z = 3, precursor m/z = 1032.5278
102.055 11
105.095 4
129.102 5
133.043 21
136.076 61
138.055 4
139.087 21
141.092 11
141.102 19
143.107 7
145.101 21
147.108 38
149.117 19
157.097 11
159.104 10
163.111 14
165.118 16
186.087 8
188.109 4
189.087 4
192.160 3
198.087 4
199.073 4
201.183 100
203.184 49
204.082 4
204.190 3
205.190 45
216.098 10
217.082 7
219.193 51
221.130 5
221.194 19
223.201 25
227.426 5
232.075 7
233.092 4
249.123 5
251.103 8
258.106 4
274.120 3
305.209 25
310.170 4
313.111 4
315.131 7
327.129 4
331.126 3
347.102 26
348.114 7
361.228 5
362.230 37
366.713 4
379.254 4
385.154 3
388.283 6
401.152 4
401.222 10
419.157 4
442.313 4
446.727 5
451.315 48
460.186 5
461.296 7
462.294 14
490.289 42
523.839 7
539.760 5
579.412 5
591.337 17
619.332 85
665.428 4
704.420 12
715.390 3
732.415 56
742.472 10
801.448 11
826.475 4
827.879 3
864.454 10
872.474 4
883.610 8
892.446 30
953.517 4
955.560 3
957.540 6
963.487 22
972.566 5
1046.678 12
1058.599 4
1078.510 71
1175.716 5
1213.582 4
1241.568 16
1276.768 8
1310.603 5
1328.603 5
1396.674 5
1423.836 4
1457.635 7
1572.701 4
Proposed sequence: (itraq8)-GQELC(cam)ADYSENTFTEYK(itraq8)K(itraq8) (99%)
Explained intensity: 48%
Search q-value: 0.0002
Precursor neutral mass: 3094.562 Da
Annotation: {"619.332": "b3", "1078.510": "b7", "136.076": "immonium Y", "732.415": "b4", "451.315": "y1", "490.289": "b2", "362.230": "b1", "892.446": "b5", "347.102": "internal C(cam)AD", "305.209": "tag ion", "963.487": "b6", "133.043": "immonium C(cam)", "591.337": "a3", "1241.568": "b8", "462.294": "a2", "1046.678": "y3", "704.420": "a4", "102.055": "immonium E", "864.454": "a5", "883.610": "y2", "1276.768": "y5", "523.839": "y3++", "1457.635": "b10", "1328.603": "b9", "1310.603": "b9-H2O", "460.186": "internal LC(cam)AD", "1175.716": "y4", "1423.836": "y6", "442.313": "y2++", "1213.582": "a8", "715.390": "b4-NH3"}

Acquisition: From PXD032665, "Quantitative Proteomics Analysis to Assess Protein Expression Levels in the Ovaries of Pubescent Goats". The specimen is from Capra hircus. Experimental condition: strain: Anhui white goat; material: ovary; itraq mix: prepubertal and pubertal ovaries. Cleaved with trypsin. Data were collected on Q Exactive HF.